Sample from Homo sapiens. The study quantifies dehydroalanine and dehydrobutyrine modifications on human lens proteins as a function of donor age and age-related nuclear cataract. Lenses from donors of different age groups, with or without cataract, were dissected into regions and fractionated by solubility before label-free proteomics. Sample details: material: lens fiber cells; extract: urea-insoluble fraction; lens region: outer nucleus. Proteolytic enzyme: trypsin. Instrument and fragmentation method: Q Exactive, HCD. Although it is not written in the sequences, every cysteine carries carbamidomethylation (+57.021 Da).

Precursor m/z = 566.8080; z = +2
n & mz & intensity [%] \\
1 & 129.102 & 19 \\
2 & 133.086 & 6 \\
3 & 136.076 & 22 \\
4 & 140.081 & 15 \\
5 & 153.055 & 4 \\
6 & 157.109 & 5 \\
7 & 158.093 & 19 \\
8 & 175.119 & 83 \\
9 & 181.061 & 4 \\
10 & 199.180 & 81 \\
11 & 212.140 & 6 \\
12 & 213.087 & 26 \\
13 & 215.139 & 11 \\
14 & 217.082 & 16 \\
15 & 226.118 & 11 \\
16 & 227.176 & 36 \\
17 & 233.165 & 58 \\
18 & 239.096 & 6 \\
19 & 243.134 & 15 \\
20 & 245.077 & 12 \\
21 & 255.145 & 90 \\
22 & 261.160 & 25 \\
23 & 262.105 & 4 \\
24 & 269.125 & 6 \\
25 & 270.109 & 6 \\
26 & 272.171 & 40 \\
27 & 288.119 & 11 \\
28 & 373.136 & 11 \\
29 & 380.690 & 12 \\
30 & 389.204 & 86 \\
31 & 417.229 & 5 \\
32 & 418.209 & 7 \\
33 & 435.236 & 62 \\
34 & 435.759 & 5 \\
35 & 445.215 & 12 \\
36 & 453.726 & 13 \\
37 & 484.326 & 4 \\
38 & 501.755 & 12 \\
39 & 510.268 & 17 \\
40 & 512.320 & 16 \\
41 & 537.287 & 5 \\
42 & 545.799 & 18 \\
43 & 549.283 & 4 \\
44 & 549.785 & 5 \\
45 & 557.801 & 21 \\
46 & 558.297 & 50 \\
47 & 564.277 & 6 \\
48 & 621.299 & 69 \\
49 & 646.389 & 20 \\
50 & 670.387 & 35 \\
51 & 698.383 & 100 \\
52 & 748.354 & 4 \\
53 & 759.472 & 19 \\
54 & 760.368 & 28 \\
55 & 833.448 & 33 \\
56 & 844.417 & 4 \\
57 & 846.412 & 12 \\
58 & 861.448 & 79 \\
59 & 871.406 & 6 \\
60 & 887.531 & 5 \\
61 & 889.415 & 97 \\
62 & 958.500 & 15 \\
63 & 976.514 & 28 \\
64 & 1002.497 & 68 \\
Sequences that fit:
- ILERGEYPR: 0.99
Mods: none | Formula: C50H81N15O15 | Precursor mass error: -1.9 ppm | Intensity explained: 76% | Backbone bonds with an ion: 8 of 8 | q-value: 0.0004 | Termini: one end was not made by the enzyme | Stretches of unproven order: none
Explained peaks: 136.08 is immonium Y, 157.11 is y(1)-H2O, 158.09 is y(1)-NH3, 175.12 is y(1), 199.18 is a(2), 215.14 is LE-CO internal, 227.18 is b(2), 243.13 is LE internal, 255.15 is y(2)-NH3, 272.17 is y(2), 380.69 is y(6)-NH3++, 389.20 is y(6)++, 418.21 is y(3)-NH3, 435.24 is y(3), 445.22 is y(7)-NH3++, 453.73 is y(7)++, 484.33 is a(4), 501.76 is y(8)-NH3++, 510.27 is y(8)++, 512.32 is b(4), 557.80 is precursor-H2O++, 558.30 is precursor-NH3++, 564.28 is y(4), 621.30 is y(5), 670.39 is a(6), 698.38 is b(6), 760.37 is y(6)-NH3, 833.45 is a(7), 844.42 is b(7)-NH3, 861.45 is b(7), 889.42 is y(7)-NH3, 958.50 is b(8), 1002.50 is y(8)-NH3